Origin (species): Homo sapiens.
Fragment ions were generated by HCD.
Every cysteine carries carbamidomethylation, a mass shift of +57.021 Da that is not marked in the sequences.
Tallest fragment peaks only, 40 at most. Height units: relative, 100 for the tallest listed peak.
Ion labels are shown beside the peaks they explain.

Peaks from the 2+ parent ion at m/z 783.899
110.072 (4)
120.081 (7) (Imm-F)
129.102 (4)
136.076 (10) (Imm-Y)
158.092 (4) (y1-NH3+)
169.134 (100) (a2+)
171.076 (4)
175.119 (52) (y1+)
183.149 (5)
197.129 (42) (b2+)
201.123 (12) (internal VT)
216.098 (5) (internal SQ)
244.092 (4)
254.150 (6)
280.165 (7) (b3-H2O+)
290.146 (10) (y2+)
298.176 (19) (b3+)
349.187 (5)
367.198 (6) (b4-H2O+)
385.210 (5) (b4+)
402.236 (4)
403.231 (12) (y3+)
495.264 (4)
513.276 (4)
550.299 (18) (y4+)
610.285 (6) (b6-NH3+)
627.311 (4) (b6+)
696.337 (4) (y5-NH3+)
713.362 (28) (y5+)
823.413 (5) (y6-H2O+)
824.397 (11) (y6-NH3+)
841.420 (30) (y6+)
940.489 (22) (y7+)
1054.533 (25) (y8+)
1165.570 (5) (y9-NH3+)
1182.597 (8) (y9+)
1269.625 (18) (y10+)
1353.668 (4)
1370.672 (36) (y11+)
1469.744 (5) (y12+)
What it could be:
- PVTSQNVQYFLDR | confident
Mods: none; Formula: C70H107N19O22; Calculated mass: 1565.7838 Da; Matched intensity: 92%; From protein: [Pyruvate dehydrogenase (acetyl-transferring)] kinase isozyme 1, mitochondrial (PDK1, Q15118); Protein positions: 171-183; Stretches of unproven order: none